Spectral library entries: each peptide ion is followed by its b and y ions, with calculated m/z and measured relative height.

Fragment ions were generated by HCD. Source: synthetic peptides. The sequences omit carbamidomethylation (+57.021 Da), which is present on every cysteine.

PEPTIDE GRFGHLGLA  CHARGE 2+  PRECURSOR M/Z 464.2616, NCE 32
203.139	80	y2
214.130	20	b2
260.160	20	y3
278.143	330	b5(2+)
334.685	230	b6(2+)
363.196	999	b7(2+)
373.245	10	y4
418.220	40	b4
419.738	110	b8(2+)
555.279	729	b5
668.363	80	b6
725.384	210	b7

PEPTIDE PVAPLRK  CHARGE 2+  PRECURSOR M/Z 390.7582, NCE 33
147.113	30	y1
197.128	370	b2
257.179	60	y4(2+)
268.166	90	b3
292.698	20	y5(2+)
303.214	30	y2
416.298	30	y3
513.351	460	y4
584.388	999	y5
683.456	450	y6

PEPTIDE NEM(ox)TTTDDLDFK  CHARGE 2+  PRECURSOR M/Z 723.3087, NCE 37
147.113	320	y1
244.093	340	b2
294.181	999	y2
391.128	170	b3
409.208	370	y3
492.176	20	b4
522.292	260	y4
637.319	230	y5
752.346	230	y6
853.394	330	y7
954.441	300	y8
1055.489	220	y9
1202.525	20	y10

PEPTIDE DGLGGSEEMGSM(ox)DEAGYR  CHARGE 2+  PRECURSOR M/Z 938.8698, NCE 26
175.119	230	y1
286.140	210	b3
338.182	80	y2
343.161	200	b4
395.204	629	y3
400.183	150	b5
466.241	440	y4
487.215	180	b6
595.283	390	y5
616.257	220	b7
710.310	450	y6
745.300	430	b8
767.793	220	y14(2+)
796.304	999	y15(2+)
852.846	420	y16(2+)
857.346	160	y7
876.340	190	b9
881.356	170	y17(2+)
944.378	220	y8
1001.399	859	y9
1132.440	929	y10
1261.482	809	y11
1390.525	300	y12
1477.557	230	y13
1534.578	150	y14
1591.600	180	y15

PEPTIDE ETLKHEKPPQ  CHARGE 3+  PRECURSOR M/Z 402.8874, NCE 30
147.076	619	y1
231.098	70	b2
244.129	380	y2
341.182	999	y3
368.193	816	y6(2+)
432.240	338	y7(2+)
469.277	211	y4
482.267	127	b8(2+)
488.782	338	y8(2+)
530.793	310	b9(2+)
539.306	295	y9(2+)
598.320	295	y5
735.378	267	y6

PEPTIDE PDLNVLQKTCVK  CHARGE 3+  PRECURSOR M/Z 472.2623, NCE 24
147.113	90	y1
213.087	170	b2
246.181	20	y2
318.181	50	y5(2+)
326.171	50	b3
382.210	30	y6(2+)
406.212	30	y3
438.752	70	y7(2+)
440.214	120	b4
488.286	50	y8(2+)
505.287	10	b9(2+)
507.260	200	y4
539.282	380	b5
545.308	150	y9(2+)
585.303	20	b10(2+)
601.850	500	y10(2+)
635.354	220	y5
652.366	70	b6
659.363	999	y11(2+)
763.413	230	y6
780.425	30	b7
876.497	60	y7
975.566	20	y8

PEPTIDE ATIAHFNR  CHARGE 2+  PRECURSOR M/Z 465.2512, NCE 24
173.092	270	b2
175.119	70	y1
286.176	190	b3
287.148	380	y4(2+)
289.162	100	y2
322.667	509	y5(2+)
357.213	120	b4
379.209	899	y6(2+)
429.733	500	y7(2+)
436.230	450	y3
494.272	100	b5
573.289	889	y4
641.341	40	b6
644.326	999	y5
755.383	20	b7
757.410	380	y6
858.458	20	y7

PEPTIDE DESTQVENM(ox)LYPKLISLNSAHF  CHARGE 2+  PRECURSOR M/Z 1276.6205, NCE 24
303.145	500	y2
575.257	166	y5
660.284	166	b6
775.373	500	y7
996.517	166	y17(2+)
1154.586	166	y20(2+)
1194.081	833	b21(2+)
1219.107	166	y21(2+)
1226.689	999	y11

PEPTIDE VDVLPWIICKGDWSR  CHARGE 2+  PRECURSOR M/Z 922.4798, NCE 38
175.119	120	y1
215.103	619	b2
262.151	50	y2
314.171	609	b3
427.255	20	b4
448.230	619	y3
454.706	30	y7(2+)
511.248	20	y8(2+)
524.308	20	b5
563.257	30	y4
567.790	30	y9(2+)
620.279	180	y5
660.830	60	y10(2+)
709.356	180	y11(2+)
710.387	10	b6
748.374	170	y6
765.898	10	y12(2+)
908.404	430	y7
1021.488	589	y8
1134.572	400	y9
1320.652	190	y10
1417.704	999	y11
1530.789	30	y12

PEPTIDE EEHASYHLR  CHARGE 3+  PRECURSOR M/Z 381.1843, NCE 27
175.119	284	y1
213.135	589	y3(2+)
259.092	32	b2
288.203	999	y2
294.666	231	y4(2+)
338.182	379	y5(2+)
373.701	641	y6(2+)
396.151	63	b3
425.262	725	y3
442.230	547	y7(2+)
467.188	32	b4
484.217	11	b8(2+)
506.752	21	y8(2+)
554.221	42	b5
588.325	179	y4
675.357	273	y5
717.284	11	b6
746.394	231	y6

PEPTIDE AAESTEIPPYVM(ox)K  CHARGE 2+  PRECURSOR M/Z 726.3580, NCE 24
143.081	60	b2
147.113	30	y1
272.124	60	b3
294.148	60	y2
359.156	30	b4
393.217	30	y3
460.204	30	b5
589.246	160	b6
653.333	30	y5
702.330	200	b7
750.385	999	y6
863.470	180	y7
992.512	90	y8
1093.560	80	y9
1180.592	70	y10

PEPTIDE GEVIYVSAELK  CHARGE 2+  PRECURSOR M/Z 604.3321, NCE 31
147.113	40	y1
187.071	509	b2
260.197	100	y2
286.140	689	b3
389.239	50	y3
399.224	90	b4
405.224	10	y7(2+)
460.277	80	y4
461.766	10	y8(2+)
547.309	280	y5
562.287	30	b5
646.377	380	y6
809.440	999	y7
922.524	470	y8
1021.593	110	y9